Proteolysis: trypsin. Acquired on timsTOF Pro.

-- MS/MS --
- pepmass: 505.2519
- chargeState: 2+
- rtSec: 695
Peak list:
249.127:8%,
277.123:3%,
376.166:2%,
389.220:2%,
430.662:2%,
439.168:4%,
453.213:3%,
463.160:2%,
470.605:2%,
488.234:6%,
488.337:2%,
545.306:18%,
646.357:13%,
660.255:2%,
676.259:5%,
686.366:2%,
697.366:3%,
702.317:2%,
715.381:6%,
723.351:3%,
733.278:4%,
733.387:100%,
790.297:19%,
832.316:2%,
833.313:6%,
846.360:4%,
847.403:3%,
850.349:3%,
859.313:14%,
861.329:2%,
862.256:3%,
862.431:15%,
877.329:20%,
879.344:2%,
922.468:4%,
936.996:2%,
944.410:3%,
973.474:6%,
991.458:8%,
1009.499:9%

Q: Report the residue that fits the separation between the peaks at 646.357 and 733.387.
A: Observed 87.030, residue mass 87.032, matched to serine (S).

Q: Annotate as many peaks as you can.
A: 389.220 (y3+ +VDR) | 545.306 (y5+ +GV) | 646.357 (y6+ +T) | 733.387 (y7+ +S) | 862.431 (y8+ +E) | 277.123 (b2+ +FE) | 715.381 (y7-H2O+) | 249.127 (a2+) | 1009.499 (p+)

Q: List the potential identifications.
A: FESTGVVDR - 99%

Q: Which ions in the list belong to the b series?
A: b2.

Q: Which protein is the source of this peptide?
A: Bacterial Pleckstrin homology domain-containing protein (AM587_10009334, A0A0W8BVI7), residues 310 to 318; the same sequence is also encoded elsewhere (other genes: 3).